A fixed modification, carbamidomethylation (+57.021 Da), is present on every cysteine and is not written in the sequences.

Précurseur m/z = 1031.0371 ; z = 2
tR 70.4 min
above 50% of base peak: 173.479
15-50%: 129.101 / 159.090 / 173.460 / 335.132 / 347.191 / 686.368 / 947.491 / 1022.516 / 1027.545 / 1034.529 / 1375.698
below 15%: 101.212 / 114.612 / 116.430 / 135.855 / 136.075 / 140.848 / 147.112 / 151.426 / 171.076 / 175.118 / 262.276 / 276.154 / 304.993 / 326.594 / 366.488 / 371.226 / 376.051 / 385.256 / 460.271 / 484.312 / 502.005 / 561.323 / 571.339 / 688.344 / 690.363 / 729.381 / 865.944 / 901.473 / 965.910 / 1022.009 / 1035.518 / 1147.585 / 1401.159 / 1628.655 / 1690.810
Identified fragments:
m/z 129.101: y1-H2O
m/z 147.112: y1
m/z 276.154: y2
m/z 347.191: y3
m/z 371.226: b3
m/z 460.271: y4
m/z 484.312: b4
m/z 561.323: y5
m/z 571.339: b5
m/z 686.368: b6
m/z 688.344: y13^2
m/z 690.363: y6
m/z 947.491: y9
m/z 1022.516: prec-NH3^2
m/z 1027.545: b9
m/z 1034.529: y10
m/z 1375.698: y13
Sequence: KLELSDNNISGSLETLAEK (99%)
Theoretical neutral mass: 2060.0637 Da
Error: -2.0 ppm
Share of listed intensity explained: 41%
Cleavages seen: 12 of 18
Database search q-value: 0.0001
Species: Labeo rohita
Measured neutral mass: 2060.060 Da

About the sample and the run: Sample species: Labeo rohita. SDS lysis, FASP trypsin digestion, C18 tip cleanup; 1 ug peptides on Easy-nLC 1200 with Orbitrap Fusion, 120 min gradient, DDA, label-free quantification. Recorded for this sample: material: intestine tissue; treatment: vehicle (PBS injection); time: 48 hours post infection. Protein cleavage by trypsin. Setup: Orbitrap Fusion, HCD.